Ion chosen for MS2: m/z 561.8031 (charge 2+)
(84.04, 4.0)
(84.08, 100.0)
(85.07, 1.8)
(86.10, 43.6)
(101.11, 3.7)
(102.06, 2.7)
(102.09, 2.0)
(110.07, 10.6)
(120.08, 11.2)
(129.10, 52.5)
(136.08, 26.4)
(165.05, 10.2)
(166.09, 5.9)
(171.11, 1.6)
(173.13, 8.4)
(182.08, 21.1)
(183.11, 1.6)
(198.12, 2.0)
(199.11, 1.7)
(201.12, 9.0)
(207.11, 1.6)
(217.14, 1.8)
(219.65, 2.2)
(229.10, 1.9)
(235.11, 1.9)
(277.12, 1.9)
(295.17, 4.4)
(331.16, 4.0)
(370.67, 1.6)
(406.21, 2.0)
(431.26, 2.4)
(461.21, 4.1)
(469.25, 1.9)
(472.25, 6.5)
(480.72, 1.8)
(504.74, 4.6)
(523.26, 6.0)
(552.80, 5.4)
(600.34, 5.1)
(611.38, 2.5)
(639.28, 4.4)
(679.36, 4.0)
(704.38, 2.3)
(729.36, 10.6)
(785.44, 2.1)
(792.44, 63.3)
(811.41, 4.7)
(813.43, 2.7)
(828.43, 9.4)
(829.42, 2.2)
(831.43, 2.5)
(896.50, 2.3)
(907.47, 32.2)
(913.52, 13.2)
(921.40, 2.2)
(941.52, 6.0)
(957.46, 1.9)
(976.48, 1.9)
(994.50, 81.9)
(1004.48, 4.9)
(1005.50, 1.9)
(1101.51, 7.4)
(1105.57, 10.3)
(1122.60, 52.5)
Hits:
1. KSDLRPMLY, very strong, 99%
PTMs: none
Monoisotopic mass: 1121.5903 Da
Explained intensity: 69%
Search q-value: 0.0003
Protein match: Importin-11 (IPO11, Q9UI26)
Protein positions: 509-517
Organism: Homo sapiens
Precursor neutral mass: 1121.592 Da
Explained peaks:
(84.04, 4.0) (?)
(84.08, 100.0) (K-NH3 immonium)
(85.07, 1.8) (?)
(86.10, 43.6) (L/I immonium)
(101.11, 3.7) (a_1+)
(102.06, 2.7) (?)
(102.09, 2.0) (?)
(110.07, 10.6) (?)
(120.08, 11.2) (?)
(129.10, 52.5) (?)
(136.08, 26.4) (Y immonium)
(165.05, 10.2) (?)
(166.09, 5.9) (?)
(171.11, 1.6) (?)
(173.13, 8.4) (?)
(182.08, 21.1) (y_1+)
(183.11, 1.6) (?)
(198.12, 2.0) (b_2-H2O+)
(199.11, 1.7) (b_2-NH3+)
(201.12, 9.0) (?)
(207.11, 1.6) (?)
(217.14, 1.8) (?)
(219.65, 2.2) (?)
(229.10, 1.9) (internal-PM)
(235.11, 1.9) (?)
(277.12, 1.9) (?)
(295.17, 4.4) (y_2+)
(331.16, 4.0) (b_3+)
(370.67, 1.6) (?)
(406.21, 2.0) (b_7-NH3++)
(431.26, 2.4) (?)
(461.21, 4.1) (?)
(469.25, 1.9) (?)
(472.25, 6.5) (internal-SDLR)
(480.72, 1.8) (?)
(504.74, 4.6) (?)
(523.26, 6.0) (y_4+)
(552.80, 5.4) (precursor-H2O++)
(600.34, 5.1) (b_5+)
(611.38, 2.5) (?)
(639.28, 4.4) (?)
(679.36, 4.0) (y_5+)
(704.38, 2.3) (?)
(729.36, 10.6) (?)
(785.44, 2.1) (?)
(792.44, 63.3) (y_6+)
(811.41, 4.7) (b_7-NH3+)
(813.43, 2.7) (?)
(828.43, 9.4) (b_7+)
(829.42, 2.2) (?)
(831.43, 2.5) (?)
(896.50, 2.3) (?)
(907.47, 32.2) (y_7+)
(913.52, 13.2) (?)
(921.40, 2.2) (?)
(941.52, 6.0) (b_8+)
(957.46, 1.9) (?)
(976.48, 1.9) (y_8-H2O+)
(994.50, 81.9) (y_8+)
(1004.48, 4.9) (?)
(1005.50, 1.9) (?)
(1101.51, 7.4) (?)
(1105.57, 10.3) (?)
(1122.60, 52.5) (precursor+)

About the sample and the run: The biological material was derived from Homo sapiens. Note that the peptides were measured with no protease digestion. These spectra were measured on orbitrap.